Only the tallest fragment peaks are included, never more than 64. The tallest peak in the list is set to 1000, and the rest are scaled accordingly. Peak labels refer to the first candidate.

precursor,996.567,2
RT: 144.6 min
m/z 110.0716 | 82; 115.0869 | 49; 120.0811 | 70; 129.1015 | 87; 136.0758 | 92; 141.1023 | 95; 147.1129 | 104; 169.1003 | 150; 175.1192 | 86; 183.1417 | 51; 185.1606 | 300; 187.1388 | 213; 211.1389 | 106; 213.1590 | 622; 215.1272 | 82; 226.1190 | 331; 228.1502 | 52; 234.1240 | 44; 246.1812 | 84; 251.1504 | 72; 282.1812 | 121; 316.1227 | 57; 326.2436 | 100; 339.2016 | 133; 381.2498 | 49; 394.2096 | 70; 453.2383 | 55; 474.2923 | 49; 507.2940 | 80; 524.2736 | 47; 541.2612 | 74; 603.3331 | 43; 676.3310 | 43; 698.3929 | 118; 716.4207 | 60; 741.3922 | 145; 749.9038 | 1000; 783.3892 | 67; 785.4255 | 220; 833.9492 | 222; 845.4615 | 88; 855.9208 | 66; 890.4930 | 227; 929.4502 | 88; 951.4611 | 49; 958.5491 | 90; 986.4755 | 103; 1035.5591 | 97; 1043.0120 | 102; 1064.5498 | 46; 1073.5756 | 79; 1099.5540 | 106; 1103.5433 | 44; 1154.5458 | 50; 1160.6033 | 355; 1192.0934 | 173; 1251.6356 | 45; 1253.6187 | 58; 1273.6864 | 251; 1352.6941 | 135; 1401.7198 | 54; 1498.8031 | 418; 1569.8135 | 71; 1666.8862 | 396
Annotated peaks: 129.1015 y1-H2O | 147.1129 y1 | 213.1590 b2 | 226.1190 int PQ | 246.1812 y2 | 282.1812 int LPA | 326.2436 b3 | 339.2016 int PQI | 381.2498 int VLPA | 394.2096 int PAPQ | 474.2923 y4 | 507.2940 int PAPQI | 541.2612 int PQISD | 603.3331 y5 | 716.4207 y6 | 741.3922 y13-NH3²⁺ | 749.9038 y13²⁺ | 785.4255 y14²⁺ | 833.9492 y15²⁺ | 845.4615 y7 | 890.4930 y16²⁺ | 958.5491 y8 | 1073.5756 y9 | 1160.6033 y10 | 1273.6864 y11 | 1498.8031 y13 | 1666.8862 y15
Likeliest peptide: LVLPAPQISDIELEEVVK - 99%
Mods: none
Theoretical neutral mass: 1991.1191 Da
Backbone bonds with an ion: 14 of 17
Source protein: Cell division cycle 5 like (CDC5L, A0A8V0XY25)
Taxon: Gallus gallus
Precursor neutral mass: 1991.119 Da
Residues whose order the peaks leave open: L1-V2, P6-Q7, E15-V16

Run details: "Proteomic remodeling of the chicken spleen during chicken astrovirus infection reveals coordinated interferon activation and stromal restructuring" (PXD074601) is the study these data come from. Origin (species): Gallus gallus. Protein digestion was performed with trypsin. The instrument in this experiment was Q Exactive.